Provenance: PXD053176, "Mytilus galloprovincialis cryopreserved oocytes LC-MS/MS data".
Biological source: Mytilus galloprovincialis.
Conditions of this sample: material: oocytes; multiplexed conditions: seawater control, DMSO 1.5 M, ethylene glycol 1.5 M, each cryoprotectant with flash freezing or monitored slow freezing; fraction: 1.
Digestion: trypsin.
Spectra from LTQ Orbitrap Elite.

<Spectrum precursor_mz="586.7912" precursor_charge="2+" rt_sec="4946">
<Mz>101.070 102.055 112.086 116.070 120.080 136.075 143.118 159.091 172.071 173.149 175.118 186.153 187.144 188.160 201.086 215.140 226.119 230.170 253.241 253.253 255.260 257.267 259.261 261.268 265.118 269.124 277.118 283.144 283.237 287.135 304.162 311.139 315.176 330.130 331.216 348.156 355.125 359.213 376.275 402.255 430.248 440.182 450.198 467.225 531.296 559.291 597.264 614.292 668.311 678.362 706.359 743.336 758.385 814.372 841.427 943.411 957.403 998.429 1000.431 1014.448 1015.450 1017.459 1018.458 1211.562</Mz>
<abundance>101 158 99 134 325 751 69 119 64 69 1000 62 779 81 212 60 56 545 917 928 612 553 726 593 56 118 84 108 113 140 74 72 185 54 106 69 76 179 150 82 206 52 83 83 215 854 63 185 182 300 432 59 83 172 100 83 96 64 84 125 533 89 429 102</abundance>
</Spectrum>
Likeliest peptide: [TMT6plex]-EAEFYER
Reliability: secure, 99%
Chemical formula: C50[13C]4H78N11[15N]O17; Calculated monoisotopic mass: 1171.5712 Da; Bonds covered: 6 of 6; Organism: Mytilus galloprovincialis; Residues whose order the peaks leave open: none
Fragment matches: 102.06: imm(E) | 112.09: imm(R-NH3) | 120.08: imm(F) | 136.08: imm(Y) | 175.12: y1 | 230.17: tag ion | 287.14: y2-NH3 | 304.16: y2 | 331.22: a1 | 348.16: internal AEF | 359.21: b1 | 402.26: a2 | 430.25: b2 | 440.18: internal EFY | 450.20: y3-NH3 | 467.23: y3 | 531.30: a3 | 559.29: b3 | 597.26: y4-NH3 | 614.29: y4 | 678.36: a4 | 706.36: b4 | 743.34: y5 | 814.37: y6